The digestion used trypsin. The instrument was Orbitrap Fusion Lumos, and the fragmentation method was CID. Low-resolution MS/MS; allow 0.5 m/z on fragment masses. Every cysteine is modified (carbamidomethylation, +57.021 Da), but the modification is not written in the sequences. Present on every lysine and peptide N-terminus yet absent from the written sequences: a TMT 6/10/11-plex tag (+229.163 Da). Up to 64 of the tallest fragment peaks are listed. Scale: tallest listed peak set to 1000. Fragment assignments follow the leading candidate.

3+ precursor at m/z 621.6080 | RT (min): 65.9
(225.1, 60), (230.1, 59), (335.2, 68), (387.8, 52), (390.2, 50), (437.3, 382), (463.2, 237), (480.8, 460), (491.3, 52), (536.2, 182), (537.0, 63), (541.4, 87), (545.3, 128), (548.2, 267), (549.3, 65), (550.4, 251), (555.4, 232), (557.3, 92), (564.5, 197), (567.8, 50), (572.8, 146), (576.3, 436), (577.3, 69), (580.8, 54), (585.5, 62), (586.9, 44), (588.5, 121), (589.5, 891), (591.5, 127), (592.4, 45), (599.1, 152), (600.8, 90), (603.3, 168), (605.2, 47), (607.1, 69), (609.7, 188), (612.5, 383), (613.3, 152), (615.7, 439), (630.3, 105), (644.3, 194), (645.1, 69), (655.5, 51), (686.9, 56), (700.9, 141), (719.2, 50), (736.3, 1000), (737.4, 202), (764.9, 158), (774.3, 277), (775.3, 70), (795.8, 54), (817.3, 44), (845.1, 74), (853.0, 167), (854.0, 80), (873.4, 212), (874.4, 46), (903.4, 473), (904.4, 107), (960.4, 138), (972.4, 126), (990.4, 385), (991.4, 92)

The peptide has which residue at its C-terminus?
Arginine, written R.

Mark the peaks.
335.2,y2 +CR
463.2,y3 +Q
576.3,y4 +L
736.3,y5 +C
873.4,y6 +H
437.3,y6(2+)
960.4,y7 +S
480.8,y7(2+)
545.3,y8(2+) +E
609.7,y9(2+) +E
686.9,y11(2+) +GP
390.2,b1 +C
491.3,b2 +T
548.2,b3 +G
774.3,b5 +PE
903.4,b6 +E
990.4,b7 +S
564.5,b8(2+) +H
644.3,b9(2+) +C
700.9,b10(2+) +L
764.9,b11(2+) +Q
845.1,b12(2+) +C
719.2,y5-NH3
536.2,y8-H2O(2+)
600.8,y9-H2O(2+)
972.4,b7-H2O
555.4,b8-H2O(2+)
615.7,prec-H2O(3+)
549.3,b3 13C
577.3,y4 13C
775.3,b5 13C
874.4,y6 13C
904.4,b6 13C
991.4,b7 13C

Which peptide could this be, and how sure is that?
CTGPEESHCLQCR (confident)

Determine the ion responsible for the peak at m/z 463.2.
The annotation at m/z 463.2 is y3, which stands for the last 3 residues (QCR), charge 1+.

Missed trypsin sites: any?
No, none.